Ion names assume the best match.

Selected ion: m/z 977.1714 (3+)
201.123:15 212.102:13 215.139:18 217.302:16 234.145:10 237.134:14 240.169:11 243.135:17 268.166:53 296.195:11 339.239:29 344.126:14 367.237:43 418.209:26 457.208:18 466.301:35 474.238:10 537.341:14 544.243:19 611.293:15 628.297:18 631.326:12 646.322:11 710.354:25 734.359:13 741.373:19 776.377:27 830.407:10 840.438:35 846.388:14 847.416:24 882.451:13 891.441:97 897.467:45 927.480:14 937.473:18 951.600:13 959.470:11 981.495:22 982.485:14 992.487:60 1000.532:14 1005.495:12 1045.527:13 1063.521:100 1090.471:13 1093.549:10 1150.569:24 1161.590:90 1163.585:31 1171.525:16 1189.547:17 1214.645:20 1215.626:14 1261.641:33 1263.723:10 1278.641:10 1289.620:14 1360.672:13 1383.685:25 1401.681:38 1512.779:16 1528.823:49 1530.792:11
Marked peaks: y3 +HVY 418.209 | y5 +NV 631.326 | y7 +PY 891.441 | y8 +T 992.487 | y9 +A 1063.521 | y11 +VV 1261.641 | y14 +PGL 1528.823 | b10 1090.471 | b11 +V 1189.547 | b13 +LV 1401.681 | y9-H2O 1045.527 | b3-H2O 344.126 | b4-H2O 457.208 | b5-H2O 544.243 | b11-H2O 1171.525 | b13-H2O 1383.685 | int PGL 268.166 | int LVPG 367.237 | int PGLVV 466.301 | int PYNV 474.238 | int PGLVVA 537.341 | int PYNVH 611.293 | int PDSTQV 628.297
Top candidate: EMTISPDSTQVLVPGLVVATPYNVHVY
Reliability: 90%
Mods: none | Molecular formula: C133H209N31O41S | Calculated mass: 2928.4943 Da | Error: -0.7 ppm | Backbone bonds with an ion: 9 of 26 | Protein match: Fibronectin (fn1b, A2CEW3) | Protein positions: 1875-1901 | Taxon: Danio rerio | Measured neutral mass: 2928.492 Da | Order taken from the database: E1-Q10, L12-V13, P14-L16, P21-Y22, N23-V24, H25-Y27

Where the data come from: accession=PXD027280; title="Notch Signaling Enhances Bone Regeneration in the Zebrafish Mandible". Biological source: Danio rerio. The study asks how Notch signaling affects bone regeneration after mandibular injury in zebrafish, using pharmacological Notch inhibition and conditional transgenic Notch stimulation. Proteomics of the regenerating mandible tissue was used to examine how Notch shapes the metabolic landscape of the callus. Homogenized mandible tissue protein (200 µg) digested by FASP with LysC and trypsin, C18 desalted; nanoUPLC 180 min reversed-phase gradient on Q Exactive HF, positive ESI, Top15 data-dependent HCD. Sample conditions: material: regenerating mandible tissue. For digestion, trypsin was used. Instrument | Q Exactive HF. Note that fragments of known charge are reported as if singly charged.